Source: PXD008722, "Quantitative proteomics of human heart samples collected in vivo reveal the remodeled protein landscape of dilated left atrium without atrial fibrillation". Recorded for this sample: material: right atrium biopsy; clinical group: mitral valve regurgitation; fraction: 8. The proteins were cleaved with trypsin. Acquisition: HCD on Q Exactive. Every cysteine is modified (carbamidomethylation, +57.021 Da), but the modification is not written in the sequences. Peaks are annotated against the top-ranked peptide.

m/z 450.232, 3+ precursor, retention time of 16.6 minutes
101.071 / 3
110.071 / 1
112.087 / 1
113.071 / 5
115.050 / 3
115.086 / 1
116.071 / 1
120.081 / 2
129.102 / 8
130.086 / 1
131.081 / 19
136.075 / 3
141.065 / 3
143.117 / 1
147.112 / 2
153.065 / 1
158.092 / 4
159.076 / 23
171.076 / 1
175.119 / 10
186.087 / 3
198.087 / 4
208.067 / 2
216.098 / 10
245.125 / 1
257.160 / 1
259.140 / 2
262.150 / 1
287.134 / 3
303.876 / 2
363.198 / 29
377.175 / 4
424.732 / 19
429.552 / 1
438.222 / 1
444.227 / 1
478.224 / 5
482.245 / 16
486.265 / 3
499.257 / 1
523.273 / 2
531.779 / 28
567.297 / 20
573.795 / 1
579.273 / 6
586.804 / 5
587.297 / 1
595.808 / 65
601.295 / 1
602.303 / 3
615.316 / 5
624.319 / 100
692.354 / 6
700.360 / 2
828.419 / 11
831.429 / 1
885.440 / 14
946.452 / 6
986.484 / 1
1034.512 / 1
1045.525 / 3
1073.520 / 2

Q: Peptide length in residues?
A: Its length is 13 residues.

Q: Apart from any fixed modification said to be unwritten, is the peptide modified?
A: No, there is none to report.

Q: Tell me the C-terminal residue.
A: Arginine, written R.

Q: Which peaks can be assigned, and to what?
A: 624.32 -> y_12 2+ | 595.81 -> y_11 2+ | 363.20 -> y_3 | 531.78 -> y_9 2+ | 159.08 -> b_2 | 567.30 -> y_10 2+ | 424.73 -> y_7 2+ | 131.08 -> a_2 | 482.25 -> y_8 2+ | 216.10 -> b_3 | 175.12 -> y_1 | 946.45 -> y_8-NH3 | 579.27 -> y_5 | 692.35 -> y_6 | 615.32 -> y_12-H2O 2+ | 478.22 -> y_4 | 586.80 -> y_11-H2O 2+ | 158.09 -> y_1-NH3 | 198.09 -> b_3-H2O | 141.07 -> b_2-H2O | 1045.53 -> y_9-NH3 | 186.09 -> int. GGA | 486.27 -> int. DRLT | 115.05 -> int. GG | 287.13 -> b_4 | 259.14 -> a_4 | 587.30 -> y_11-NH3 2+ | 444.23 -> precursor-H2O 3+ | 262.15 -> y_2 | 831.43 -> y_7-NH3 | 112.09 -> Imm-R-NH3 | 986.48 -> b_10 | 245.13 -> y_2-NH3

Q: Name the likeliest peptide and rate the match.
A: TGGAVDRLTDTSR (99%)

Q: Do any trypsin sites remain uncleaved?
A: 1 left uncut: after R7.

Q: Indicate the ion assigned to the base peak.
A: That peak, m/z 624.319, is y_12 2+: the last 12 residues (GGAVDRLTDTSR), charge 2+.

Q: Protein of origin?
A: Tubulin polymerization-promoting protein family member 3 (TPPP3, Q9BW30), residues 118 to 130.